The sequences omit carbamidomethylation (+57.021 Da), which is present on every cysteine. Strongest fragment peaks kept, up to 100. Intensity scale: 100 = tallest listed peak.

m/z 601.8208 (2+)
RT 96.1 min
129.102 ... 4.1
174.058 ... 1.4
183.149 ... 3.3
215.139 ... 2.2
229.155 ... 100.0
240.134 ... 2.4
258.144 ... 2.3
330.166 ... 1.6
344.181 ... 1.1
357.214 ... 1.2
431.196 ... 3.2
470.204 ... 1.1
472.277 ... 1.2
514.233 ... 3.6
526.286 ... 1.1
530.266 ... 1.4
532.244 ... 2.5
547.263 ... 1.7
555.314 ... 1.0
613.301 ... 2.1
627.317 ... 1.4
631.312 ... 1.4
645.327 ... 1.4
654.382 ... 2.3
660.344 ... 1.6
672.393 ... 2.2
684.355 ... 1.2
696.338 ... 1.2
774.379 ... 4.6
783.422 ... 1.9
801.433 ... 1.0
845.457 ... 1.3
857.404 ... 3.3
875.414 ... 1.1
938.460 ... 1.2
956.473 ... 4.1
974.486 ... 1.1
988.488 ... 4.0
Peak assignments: 229.155: y2, 956.473: b8-18, 514.233: b4-18, 857.404: b7-18, 431.196: b3, 532.244: b4, 240.134: EK-18 internal, 258.144: EK internal, 215.139: TL internal, 330.166: ETV internal, 174.058: b1, 627.317: b5-18, 645.327: b5, 472.277: EKTL internal, 875.414: b7, 974.486: b8, 344.181: TLE internal
Assignment: [Acetyl]-MEKTLETVPL 99%
Modified residues: acetylation on the N-terminus
Calculated mass: 1201.6264 Da
Precursor mass error: +0.5 ppm
Intensity explained: 77%
Backbone bonds with an ion: 6 of 9
From protein: Heterogeneous nuclear ribonucleoproteins A2/B1 (HNRNPA2B1, P22626)
Protein's organism: Homo sapiens
Observed mass: 1201.627 Da

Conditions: The analysed material came from Homo sapiens. Conditions of this sample: material: prefrontal cortex, sarkosyl-insoluble filament extract; clinical group: FTLD-TDP type C; extract: sarkosyl-insoluble, chymotrypsin digest; fraction: 3. Digestion: chymotrypsin. The instrument in this experiment was Q Exactive Plus; ions were fragmented by HCD.